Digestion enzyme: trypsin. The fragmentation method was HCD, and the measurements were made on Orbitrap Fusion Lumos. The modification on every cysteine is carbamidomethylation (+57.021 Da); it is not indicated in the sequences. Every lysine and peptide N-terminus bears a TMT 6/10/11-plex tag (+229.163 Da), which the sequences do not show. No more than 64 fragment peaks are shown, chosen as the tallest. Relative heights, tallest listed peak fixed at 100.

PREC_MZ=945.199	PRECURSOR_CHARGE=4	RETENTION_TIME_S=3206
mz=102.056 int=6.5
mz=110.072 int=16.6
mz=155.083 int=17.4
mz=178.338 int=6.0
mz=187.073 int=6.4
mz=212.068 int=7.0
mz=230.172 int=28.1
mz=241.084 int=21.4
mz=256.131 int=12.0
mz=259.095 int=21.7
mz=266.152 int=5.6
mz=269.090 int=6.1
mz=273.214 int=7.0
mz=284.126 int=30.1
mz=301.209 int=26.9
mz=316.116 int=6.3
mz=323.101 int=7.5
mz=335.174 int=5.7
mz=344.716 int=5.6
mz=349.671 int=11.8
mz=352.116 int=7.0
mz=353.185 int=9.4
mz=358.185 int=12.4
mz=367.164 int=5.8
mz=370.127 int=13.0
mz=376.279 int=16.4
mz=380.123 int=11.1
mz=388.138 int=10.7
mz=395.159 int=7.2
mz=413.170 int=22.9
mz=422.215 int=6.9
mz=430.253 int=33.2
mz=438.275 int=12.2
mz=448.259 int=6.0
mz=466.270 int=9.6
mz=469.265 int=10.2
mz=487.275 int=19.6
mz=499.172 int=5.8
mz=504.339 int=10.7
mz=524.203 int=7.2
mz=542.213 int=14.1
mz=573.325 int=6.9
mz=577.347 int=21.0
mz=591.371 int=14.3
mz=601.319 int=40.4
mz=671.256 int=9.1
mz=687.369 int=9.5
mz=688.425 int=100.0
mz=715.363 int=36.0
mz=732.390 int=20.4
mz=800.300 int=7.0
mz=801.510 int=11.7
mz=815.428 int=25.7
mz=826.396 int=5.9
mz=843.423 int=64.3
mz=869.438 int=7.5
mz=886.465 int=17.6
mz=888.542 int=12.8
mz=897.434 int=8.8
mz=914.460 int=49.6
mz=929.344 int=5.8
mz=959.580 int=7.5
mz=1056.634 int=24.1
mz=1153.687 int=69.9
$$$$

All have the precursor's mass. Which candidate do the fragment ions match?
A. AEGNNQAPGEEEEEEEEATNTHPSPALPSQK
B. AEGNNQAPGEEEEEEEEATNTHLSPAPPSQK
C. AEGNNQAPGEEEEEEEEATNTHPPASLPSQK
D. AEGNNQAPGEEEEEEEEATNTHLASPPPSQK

Answer: C
Ion matches (b and y): 16 for A, 14 for B, 18 for C and 14 for D.

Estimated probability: 99%
Labelled peaks:
| m/z | ion |
|---|---|
| 102.056 | imm E |
| 110.072 | imm H |
| 155.083 | int. PG |
| 187.073 | int. EG |
| 230.172 | cleaved tag |
| 241.084 | int. EE-18 |
| 256.131 | int. PAS |
| 259.095 | int. EE |
| 266.152 | int. PPA |
| 273.214 | a1 |
| 284.126 | int. PGE |
| 301.209 | b1 |
| 316.116 | int. GEE |
| 344.716 | y4(2+) |
| 353.185 | int. PPAS |
| 370.127 | int. EEE-18 |
| 376.279 | y1 |
| 388.138 | int. EEE |
| 413.170 | int. PGEE |
| 430.253 | b2 |
| 466.270 | int. PPASL |
| 469.265 | b3-18 |
| 487.275 | b3 |
| 504.339 | y2 |
| 542.213 | int. PGEEE |
| 573.325 | a4 |
| 577.347 | y9(2+) |
| 591.371 | y3 |
| 601.319 | b4 |
| 671.256 | int. PGEEEE |
| 687.369 | a5 |
| 688.425 | y4 |
| 715.363 | b5 |
| 801.510 | y5 |
| 815.428 | a6 |
| 826.396 | b6-17 |
| 843.423 | b6 |
| 886.465 | a7 |
| 888.542 | y6 |
| 897.434 | b7-17 |
| 914.460 | b7 |
| 959.580 | y7 |
| 1056.634 | y8 |
| 1153.687 | y9 |